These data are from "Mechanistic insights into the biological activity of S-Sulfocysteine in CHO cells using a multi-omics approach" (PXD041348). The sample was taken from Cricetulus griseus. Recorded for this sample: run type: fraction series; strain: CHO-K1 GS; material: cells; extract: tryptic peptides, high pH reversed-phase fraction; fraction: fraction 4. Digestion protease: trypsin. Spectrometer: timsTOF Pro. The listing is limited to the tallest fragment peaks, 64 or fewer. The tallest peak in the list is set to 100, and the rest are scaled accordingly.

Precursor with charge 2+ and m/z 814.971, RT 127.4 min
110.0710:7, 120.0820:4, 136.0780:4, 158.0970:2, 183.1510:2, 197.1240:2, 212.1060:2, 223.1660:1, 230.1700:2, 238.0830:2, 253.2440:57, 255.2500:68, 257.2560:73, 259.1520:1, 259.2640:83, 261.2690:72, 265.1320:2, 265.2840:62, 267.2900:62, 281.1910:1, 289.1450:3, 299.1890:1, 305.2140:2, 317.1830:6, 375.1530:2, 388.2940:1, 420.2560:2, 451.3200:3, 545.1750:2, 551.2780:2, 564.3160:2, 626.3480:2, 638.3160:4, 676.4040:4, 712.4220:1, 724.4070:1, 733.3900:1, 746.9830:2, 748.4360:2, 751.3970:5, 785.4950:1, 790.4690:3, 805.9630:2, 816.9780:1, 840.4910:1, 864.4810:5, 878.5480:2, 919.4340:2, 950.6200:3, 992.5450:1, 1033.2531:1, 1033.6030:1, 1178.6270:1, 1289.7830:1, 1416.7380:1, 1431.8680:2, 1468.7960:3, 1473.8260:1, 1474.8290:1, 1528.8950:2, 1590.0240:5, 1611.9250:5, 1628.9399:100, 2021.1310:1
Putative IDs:
1. (tmtpro)-DMSIIQWK(tmtpro) - 90%
Mods: a TMTpro tag on the N-terminus and a TMTpro tag on K8
Monoisotopic mass: 1627.9253 Da
Bonds covered: 6 of 7
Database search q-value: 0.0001
Fragment annotation:
ion	m/z
prec	1628.94
b5	864.48
b4	751.40
b3	638.32
y1	451.32
cleaved tag	305.21
y4	878.55
prec-H2O(2+)	805.96
y3-NH3	748.44
b2	551.28
b4-H2O	733.39
b6	992.55
b7	1178.63